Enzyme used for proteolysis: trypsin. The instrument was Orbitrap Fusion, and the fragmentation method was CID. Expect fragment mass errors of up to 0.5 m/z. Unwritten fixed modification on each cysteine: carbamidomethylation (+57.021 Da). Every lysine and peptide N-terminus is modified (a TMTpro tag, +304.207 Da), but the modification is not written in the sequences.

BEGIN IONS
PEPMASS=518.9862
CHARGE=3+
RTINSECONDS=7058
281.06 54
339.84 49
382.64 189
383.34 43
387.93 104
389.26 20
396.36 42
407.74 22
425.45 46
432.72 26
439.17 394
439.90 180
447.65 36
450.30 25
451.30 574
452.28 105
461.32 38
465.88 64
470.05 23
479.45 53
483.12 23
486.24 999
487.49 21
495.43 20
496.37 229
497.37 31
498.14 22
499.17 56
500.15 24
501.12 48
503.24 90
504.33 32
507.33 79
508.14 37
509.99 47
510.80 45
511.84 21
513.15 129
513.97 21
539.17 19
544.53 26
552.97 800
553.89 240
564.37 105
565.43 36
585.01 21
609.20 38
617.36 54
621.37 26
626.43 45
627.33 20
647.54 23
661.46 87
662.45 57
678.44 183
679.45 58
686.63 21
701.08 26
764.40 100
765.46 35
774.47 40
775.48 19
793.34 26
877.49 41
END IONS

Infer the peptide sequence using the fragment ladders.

Precursor neutral mass is 1553.937 Da (m/z 518.9862, charge state 3+).

The y ladder begins at 19.018 (water plus a proton) and is read from the C-terminus:
y1 451.30: +432.28 = K(+304.21)
y2 564.37: +113.07 = L/I
y3 678.44: +114.07 = N
Spacing between the final y ion and MH+: 876.50 = an open gap

b series, read from the N-terminus, starting from a proton (1.007):
b(n) 617.36: +616.35 = perhaps R + R, after taking off the terminal +304.21
b(n) 764.40: +147.04 = F
b(n) 877.49: +113.09 = L/I
Delta (MH+ - H2O - last b): 659.44 = an open gap

These singly charged ions give only part of the sequence: {616.35}FLNLK. Mass does not tell L from I, so L stands for either.

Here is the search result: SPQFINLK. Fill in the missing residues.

616.35: (+304.21)-SPQ, 616.351 by calculation
Total: 1553.943 Da calculated, 1553.937 Da from the precursor.

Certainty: secure, 98%
Ion assignments: 451.30 [y1 +K] | 564.37 [y2 +L] | 678.44 [y3 +N] | 396.36 [y4(2+) +I] | 617.36 [b3 +SPQ] | 764.40 [b4 +F] | 382.64 [b4(2+)] | 877.49 [b5 +I] | 439.17 [b5(2+)] | 496.37 [b6(2+) +N] | 552.97 [b7(2+) +L] | 661.46 [y3-17] | 387.93 [y4-17(2+)] | 513.15 [p-18(3+)] | 452.28 [y1 13C] | 565.43 [y2 13C] | 679.45 [y3 13C] | 765.46 [b4 13C]